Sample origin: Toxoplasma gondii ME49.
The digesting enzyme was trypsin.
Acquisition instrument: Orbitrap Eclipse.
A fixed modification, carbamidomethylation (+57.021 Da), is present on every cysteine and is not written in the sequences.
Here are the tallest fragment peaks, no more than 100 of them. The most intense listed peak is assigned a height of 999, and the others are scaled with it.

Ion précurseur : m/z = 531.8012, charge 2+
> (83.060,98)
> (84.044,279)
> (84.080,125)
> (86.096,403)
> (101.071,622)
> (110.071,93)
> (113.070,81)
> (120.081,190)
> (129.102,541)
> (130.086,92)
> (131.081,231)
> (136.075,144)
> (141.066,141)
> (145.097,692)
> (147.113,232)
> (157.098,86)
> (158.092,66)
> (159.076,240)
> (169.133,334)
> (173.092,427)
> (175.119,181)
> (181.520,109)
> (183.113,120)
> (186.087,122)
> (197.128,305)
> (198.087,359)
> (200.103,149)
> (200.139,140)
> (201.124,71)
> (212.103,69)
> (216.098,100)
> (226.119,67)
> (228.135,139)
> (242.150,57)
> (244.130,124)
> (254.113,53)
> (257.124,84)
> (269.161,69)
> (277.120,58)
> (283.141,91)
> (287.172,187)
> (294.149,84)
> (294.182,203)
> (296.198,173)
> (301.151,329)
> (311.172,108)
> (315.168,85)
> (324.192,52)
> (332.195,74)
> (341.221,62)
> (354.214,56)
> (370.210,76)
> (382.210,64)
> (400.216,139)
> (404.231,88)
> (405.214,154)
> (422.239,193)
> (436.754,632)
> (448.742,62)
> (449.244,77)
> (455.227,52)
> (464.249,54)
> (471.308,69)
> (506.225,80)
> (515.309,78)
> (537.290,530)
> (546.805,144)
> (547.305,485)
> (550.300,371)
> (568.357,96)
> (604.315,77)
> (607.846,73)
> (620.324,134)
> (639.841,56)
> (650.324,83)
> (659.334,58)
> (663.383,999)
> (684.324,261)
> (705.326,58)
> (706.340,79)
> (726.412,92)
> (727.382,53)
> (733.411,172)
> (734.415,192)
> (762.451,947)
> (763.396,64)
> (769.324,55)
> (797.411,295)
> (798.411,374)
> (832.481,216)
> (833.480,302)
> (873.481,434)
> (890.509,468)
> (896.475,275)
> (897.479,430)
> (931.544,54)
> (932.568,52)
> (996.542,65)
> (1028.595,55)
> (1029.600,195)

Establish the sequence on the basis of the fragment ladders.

The precursor, m/z 531.8012 with charge state 2+, has neutral mass 1061.588 Da.

y series, C-terminal residue first, counted from water plus a proton (19.018):
y1 147.113: +128.095 = K
y2 294.182: +147.069 = F
y3 422.239: +128.057 = Q
y4 550.300: +128.061 = Q
y5 663.383: +113.083 = L/I
y6 762.451: +99.068 = V
y7 890.509: +128.058 = Q
Last y ion to MH+: 172.09 = a gap consistent with A + T

Starting from a proton (1.007), the b series reads from the N-terminus:
b2 173.092: +172.085 = a gap consistent with A + T
b3 301.151: +128.059 = Q
b4 400.216: +99.065 = V

That gives {172.085}QVLQQFK; these steps do not settle the rest. L stands for leucine or isoleucine, which have the same mass.

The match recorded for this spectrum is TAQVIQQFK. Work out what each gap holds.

172.085 = TA (calculated 172.085)
Total: 1061.587 Da calculated, 1061.588 Da from the precursor.

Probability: 0.99
Labelled peaks:
84.04 Q-NH3 immonium
84.08 K-NH3 immonium
86.10 L/I immonium
101.07 Q immonium
120.08 F immonium
129.10 y(1)-H2O+
130.09 y(1)-NH3+
145.10 a(2)+
147.11 y(1)+
173.09 b(2)+
283.14 b(3)-H2O+
294.18 y(2)+
301.15 b(3)+
332.20 y(5)++
341.22 int(QVI)
370.21 int(IQQ)
382.21 b(4)-H2O+
400.22 b(4)+
404.23 y(3)-H2O+
405.21 y(3)-NH3+
422.24 y(3)+
550.30 y(4)+
663.38 y(5)+
762.45 y(6)+
873.48 y(7)-NH3+
890.51 y(7)+
Probably co-isolated: ASGVANPVVIM[+15.9949]PQHR [z=3] - b(2)+ 159.08, y(1)+ 175.12, b(3)+ 216.10, b(4)+ 315.17, y(4)+ 537.29, y(5)+ 684.32, y(6)+ 797.41, y(7)+ 896.48